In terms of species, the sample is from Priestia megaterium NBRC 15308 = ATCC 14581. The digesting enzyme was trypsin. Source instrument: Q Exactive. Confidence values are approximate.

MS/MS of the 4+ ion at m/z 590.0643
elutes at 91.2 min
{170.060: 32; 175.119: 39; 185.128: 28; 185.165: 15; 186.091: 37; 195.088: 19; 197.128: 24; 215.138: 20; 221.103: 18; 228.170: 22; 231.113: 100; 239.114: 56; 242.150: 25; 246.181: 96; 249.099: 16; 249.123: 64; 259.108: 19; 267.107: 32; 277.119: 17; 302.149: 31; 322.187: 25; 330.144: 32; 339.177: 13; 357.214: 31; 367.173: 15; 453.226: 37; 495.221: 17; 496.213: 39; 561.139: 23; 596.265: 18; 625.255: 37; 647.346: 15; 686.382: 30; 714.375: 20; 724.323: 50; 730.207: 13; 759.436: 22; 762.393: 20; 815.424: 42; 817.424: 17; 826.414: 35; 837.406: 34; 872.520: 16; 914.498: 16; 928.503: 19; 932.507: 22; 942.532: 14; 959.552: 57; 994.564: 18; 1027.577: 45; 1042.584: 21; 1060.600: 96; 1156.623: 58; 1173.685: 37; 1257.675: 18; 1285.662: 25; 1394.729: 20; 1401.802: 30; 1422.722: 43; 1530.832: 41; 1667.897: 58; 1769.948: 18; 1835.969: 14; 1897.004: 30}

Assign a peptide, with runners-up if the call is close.
EFALGATHEEVITSLLRDEVK
Match probability: 99%

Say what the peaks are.
228.17 [y2-H2O], 242.15 [internal ALG], 246.18 [y2], 249.12 [a2], 259.11 [b2-H2O], 277.12 [b2], 330.14 [b3-H2O], 357.21 [y3-H2O], 367.17 [internal GATH], 495.22 [internal HEEV], 759.44 [y6], 872.52 [y7], 942.53 [y8-NH3], 959.55 [y8], 1042.58 [y9-H2O], 1060.60 [y9], 1173.69 [y10], 1401.80 [y12], 1530.83 [y13], 1667.90 [y14], 1897.00 [y17]

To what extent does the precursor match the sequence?
The theoretical m/z is 590.0641, which gives an error of +0.3 ppm.

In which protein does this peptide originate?
Proline--tRNA ligase (proS, A0A0B6ACI4), residues 103 to 123.